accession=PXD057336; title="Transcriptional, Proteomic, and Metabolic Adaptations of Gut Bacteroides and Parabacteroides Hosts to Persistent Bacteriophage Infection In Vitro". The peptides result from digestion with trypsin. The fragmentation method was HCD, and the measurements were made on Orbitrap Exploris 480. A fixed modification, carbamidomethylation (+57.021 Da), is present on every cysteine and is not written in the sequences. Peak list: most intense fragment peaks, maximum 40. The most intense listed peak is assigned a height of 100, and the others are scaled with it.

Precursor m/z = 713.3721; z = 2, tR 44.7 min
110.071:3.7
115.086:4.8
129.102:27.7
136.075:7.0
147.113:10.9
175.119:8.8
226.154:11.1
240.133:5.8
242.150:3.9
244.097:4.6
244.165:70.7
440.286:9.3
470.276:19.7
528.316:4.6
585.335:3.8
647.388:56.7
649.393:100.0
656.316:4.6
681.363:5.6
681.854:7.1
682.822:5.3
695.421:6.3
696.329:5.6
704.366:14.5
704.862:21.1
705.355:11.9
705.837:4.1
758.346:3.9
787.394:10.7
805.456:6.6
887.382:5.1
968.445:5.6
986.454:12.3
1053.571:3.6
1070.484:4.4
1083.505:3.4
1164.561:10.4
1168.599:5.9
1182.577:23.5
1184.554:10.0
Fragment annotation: 147.113 y1, 244.165 y2, 440.286 y4, 805.456 y7, 1053.571 y9, 1168.599 y10, 758.346 b6, 887.382 b7, 986.454 b8, 1083.505 b9, 1182.577 b10, 129.102 y1-H2O, 226.154 y2-H2O, 240.133 b2-H2O, 968.445 b8-H2O, 1164.561 b10-H2O, 704.366 precursor-H2O 2+, 704.862 precursor-NH3 2+, 110.071 imm H
Top candidate: EKDTFHEVPVPK (confident)
PTMs: none; Chemical formula: C65H100N16O20; Monoisotopic mass: 1424.7300 Da; Mass error: -0.2 ppm; Share of listed intensity explained: 47%; Precursor neutral mass: 1424.730 Da; Stretches of unproven order: E1-K2, T4-F5